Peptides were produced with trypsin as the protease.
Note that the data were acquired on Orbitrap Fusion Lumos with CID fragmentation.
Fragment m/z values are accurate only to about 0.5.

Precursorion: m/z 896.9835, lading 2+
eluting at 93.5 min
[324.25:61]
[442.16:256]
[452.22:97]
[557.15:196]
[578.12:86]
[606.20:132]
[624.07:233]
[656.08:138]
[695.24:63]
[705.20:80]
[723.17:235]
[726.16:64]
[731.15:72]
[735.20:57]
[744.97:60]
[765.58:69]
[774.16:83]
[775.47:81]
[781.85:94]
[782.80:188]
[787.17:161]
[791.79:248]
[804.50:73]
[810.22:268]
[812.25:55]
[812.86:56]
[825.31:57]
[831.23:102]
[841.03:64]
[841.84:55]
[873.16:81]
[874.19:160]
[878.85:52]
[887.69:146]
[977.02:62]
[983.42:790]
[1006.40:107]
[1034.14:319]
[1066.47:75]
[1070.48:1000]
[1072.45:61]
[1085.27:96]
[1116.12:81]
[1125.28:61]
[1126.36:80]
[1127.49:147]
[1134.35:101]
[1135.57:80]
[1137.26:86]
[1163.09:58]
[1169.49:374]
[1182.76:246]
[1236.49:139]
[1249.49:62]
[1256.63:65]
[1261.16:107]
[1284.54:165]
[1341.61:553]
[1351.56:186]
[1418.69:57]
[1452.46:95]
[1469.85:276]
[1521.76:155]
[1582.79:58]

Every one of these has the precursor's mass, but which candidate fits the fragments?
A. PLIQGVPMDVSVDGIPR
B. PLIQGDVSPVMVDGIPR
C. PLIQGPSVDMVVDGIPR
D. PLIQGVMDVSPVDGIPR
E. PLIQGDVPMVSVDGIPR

PLIQGDVSPVMVDGIPR, labeled B. b and y ions with a match: 16 for A, 23 for B, 16 for C, 15 for D and 19 for E.

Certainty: 99%
Interpreted peaks:
324.25	b(3)
442.16	y(4)
452.22	b(4)
557.15	y(5)
606.20	b(6)-H2O
624.07	b(6)
656.08	y(6)
695.24	a(7)
705.20	b(7)-H2O
723.17	b(7)
735.20	y(14)^2
782.80	y(15)-H2O^2
787.17	y(7)
791.79	y(15)^2
810.22	b(8)
887.69	prec-H2O^2
983.42	y(9)
1006.40	b(10)
1070.48	y(10)
1137.26	b(11)
1169.49	y(11)
1236.49	b(12)
1284.54	y(12)
1341.61	y(13)
1351.56	b(13)
1469.85	y(14)
1521.76	b(15)
1582.79	y(15)